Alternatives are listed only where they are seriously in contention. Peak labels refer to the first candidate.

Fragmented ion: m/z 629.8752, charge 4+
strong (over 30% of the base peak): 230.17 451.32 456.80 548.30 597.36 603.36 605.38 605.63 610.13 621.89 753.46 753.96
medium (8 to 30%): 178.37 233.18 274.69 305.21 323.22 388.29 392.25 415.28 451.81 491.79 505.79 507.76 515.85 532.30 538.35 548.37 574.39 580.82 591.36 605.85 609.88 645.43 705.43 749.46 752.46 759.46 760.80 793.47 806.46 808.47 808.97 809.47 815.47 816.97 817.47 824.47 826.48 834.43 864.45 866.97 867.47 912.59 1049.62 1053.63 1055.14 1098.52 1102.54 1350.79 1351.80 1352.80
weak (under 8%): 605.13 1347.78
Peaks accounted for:
451.32,y1 +K[+304.2071]
538.35,y2 +S
793.47,y5 +PSA
705.43,y8^2+ +PK[+304.2071]S
753.96,y9^2+ +P
574.39,b3 +[+304.2071]-VAV
415.28,b5^2+ +VR
505.79,b6^2+ +T[+79.9663]
912.59,b6-H3PO4
456.80,b6-H3PO4^2+
605.38,precursor-H3PO4^4+
305.21,intact tag
605.63,precursor-H3PO4^4+ 13C
Peptide call: [+304.2071]-VAVVRT[+79.9663]PPK[+304.2071]SPSASK[+304.2071] - 99%
Modified residues: a TMTpro tag on the N-terminus, phosphorylation on T6, a TMTpro tag on K9 and a TMTpro tag on K15
Elemental formula: C91[13C]21H194N23[15N]6O32P
Calculated monoisotopic mass: 2515.4709 Da
Mass error: +0.3 ppm
Explained intensity: 36%
Protein match: Microtubule-associated protein tau (Mapt, P10637)
Organism: Mus musculus
Precursor neutral mass: 2515.472 Da

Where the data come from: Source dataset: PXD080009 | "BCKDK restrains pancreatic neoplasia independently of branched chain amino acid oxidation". Organism: Mus musculus. Conditions of this sample: material: pancreas tissue; extract: phosphopeptide enrichment (Fe-NTA). Protease: trypsin. The instrument was Orbitrap Fusion Lumos, and the fragmentation method was HCD.